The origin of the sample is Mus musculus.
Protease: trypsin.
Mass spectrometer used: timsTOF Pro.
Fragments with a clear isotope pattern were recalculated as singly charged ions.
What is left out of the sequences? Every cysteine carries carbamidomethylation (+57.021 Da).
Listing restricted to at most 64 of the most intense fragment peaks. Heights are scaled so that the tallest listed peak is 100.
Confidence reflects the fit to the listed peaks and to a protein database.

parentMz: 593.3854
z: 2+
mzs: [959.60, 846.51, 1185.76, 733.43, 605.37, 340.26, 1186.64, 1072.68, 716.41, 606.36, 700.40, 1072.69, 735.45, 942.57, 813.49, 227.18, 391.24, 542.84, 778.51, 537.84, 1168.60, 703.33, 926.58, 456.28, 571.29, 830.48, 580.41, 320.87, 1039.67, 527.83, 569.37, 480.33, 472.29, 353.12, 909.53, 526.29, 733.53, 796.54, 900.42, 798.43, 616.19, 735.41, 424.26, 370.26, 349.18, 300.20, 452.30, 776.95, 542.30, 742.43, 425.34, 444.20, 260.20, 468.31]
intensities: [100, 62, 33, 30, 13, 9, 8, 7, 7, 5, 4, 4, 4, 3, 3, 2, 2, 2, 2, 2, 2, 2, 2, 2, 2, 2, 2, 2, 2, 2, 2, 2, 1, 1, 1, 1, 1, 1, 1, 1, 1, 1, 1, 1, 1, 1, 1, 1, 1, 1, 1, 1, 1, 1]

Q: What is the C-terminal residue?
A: K (lysine).

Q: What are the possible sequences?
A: LLLLQK[hydroxyisobutyryl]MLK
Posterior probability: 90%

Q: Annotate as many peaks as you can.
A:
- 260.20: y2+
- 340.26: b3+
- 391.24: y3+
- 456.28: internal LQK[hydroxyisobutyryl]
- 569.37: internal LLQK[hydroxyisobutyryl]
- 605.37: y4+
- 716.41: y5-NH3+
- 733.43: y5+
- 778.51: b6-NH3+
- 846.51: y6+
- 926.58: b7+
- 942.57: y7-NH3+
- 959.60: y7+
- 1039.67: b8+
- 1072.68: y8+
- 1185.76: parent+

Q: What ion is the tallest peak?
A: The signal at m/z 959.60 is annotated y7+: the last 7 residues (LLQKMLK), charge 1+.

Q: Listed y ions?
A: y2, y3, y4, y5, y6, y7 and y8.

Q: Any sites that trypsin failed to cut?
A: No.

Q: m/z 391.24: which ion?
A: The peak at m/z 391.24 is y3+: the last 3 residues (MLK), charge 1+.